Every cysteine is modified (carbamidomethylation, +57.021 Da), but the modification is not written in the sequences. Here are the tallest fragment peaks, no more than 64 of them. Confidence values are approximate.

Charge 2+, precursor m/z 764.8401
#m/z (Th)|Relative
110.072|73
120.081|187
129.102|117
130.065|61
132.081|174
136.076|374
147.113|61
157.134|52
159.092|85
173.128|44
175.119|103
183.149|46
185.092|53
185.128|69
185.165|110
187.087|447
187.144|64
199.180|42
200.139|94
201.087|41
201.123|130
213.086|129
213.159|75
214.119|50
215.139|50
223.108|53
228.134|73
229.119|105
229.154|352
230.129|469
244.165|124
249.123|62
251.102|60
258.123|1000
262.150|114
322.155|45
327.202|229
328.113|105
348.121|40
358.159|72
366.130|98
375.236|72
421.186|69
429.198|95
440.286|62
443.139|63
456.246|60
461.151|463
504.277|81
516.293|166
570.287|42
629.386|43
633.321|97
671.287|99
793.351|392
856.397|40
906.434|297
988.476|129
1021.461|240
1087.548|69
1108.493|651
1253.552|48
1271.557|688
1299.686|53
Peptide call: AWYSDICEEISR [99%]
Mods: only the fixed ones; Calculated mass: 1527.6664 Da; Matched intensity: 54%; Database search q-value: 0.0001; Protein's organism: Giardia intestinalis; Order not fixed by the main ion series: A1-W2
Annotation: immonium Y at 136.076, immonium W at 159.092, internal-IS-CO at 173.128, y1 at 175.119, internal-IS at 201.123, internal-YS-CO at 223.108, internal-DI at 229.119, a2 at 230.129, internal-YS at 251.102, b2 at 258.123, y2 at 262.150, internal-YSD-H2O at 348.121, internal-YSD at 366.130, y3 at 375.236, b3 at 421.186, y4 at 504.277, y5 at 633.321, y6 at 793.351, y7 at 906.434, y8 at 1021.461, y9 at 1108.493, y10-H2O at 1253.552, y10 at 1271.557

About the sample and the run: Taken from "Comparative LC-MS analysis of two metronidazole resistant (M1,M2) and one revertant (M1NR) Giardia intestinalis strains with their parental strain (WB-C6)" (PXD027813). Source species: Giardia lamblia ATCC 50803. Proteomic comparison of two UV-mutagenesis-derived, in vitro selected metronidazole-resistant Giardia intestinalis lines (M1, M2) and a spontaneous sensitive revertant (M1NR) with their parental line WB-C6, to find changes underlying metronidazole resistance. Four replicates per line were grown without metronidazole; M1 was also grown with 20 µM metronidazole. The sample: material: trophozoite cells; medium: TYI-S-33; strain: WB-C6; genotype: parental, metronidazole sensitive. Digestion protease: trypsin. MS2 spectra: HCD, acquired on Q Exactive Plus.